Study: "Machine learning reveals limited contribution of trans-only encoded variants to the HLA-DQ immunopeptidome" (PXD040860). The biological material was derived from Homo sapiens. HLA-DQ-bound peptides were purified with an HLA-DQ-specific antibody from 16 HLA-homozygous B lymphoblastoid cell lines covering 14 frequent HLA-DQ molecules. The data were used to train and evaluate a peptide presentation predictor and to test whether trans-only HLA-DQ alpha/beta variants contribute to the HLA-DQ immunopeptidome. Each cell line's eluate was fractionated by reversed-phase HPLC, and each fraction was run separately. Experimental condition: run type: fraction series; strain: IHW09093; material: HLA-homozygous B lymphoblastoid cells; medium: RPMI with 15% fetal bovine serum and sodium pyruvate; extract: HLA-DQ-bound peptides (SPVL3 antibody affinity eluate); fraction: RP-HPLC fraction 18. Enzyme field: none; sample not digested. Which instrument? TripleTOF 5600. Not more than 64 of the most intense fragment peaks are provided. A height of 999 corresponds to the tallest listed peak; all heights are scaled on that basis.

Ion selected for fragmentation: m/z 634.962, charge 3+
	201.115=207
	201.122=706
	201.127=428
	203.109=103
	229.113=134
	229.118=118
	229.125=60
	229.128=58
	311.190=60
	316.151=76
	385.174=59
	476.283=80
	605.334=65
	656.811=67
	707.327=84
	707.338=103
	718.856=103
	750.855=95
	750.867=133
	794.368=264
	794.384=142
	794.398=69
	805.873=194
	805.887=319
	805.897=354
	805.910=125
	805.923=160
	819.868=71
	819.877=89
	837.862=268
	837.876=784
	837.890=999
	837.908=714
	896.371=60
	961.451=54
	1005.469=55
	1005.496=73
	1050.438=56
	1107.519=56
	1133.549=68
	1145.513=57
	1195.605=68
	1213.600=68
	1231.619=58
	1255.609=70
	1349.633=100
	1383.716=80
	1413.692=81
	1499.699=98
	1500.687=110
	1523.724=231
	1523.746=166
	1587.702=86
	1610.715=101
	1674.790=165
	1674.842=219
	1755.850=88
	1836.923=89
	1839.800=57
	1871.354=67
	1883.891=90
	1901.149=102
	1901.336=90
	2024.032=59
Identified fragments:
mz,ion
476.283,y4
605.334,y5
656.811,y11^2
1413.692,y12
707.338,y12^2
1500.687,y13
750.855,y13^2
1587.702,y14
794.368,y14^2
1674.790,y15
837.890,y15^2
229.118,b2
316.151,b3
1005.496,y9-64
718.856,y13-64^2
1523.724,y14-64
805.887,y15-64^2
385.174,b4-18
1610.715,b15-17
201.122,a2
Shortlist:
- DISSSTSRTM[+15.9949]ESESLRT: 90%
Mods: oxidation on M10 | Theoretical neutral mass: 1901.8636 Da | Intensity explained: 39% | Bond coverage: 7 of 16 | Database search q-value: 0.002 | Source protein: Toll-like receptor 7 (TLR7, Q9NYK1) | Taxon: Homo sapiens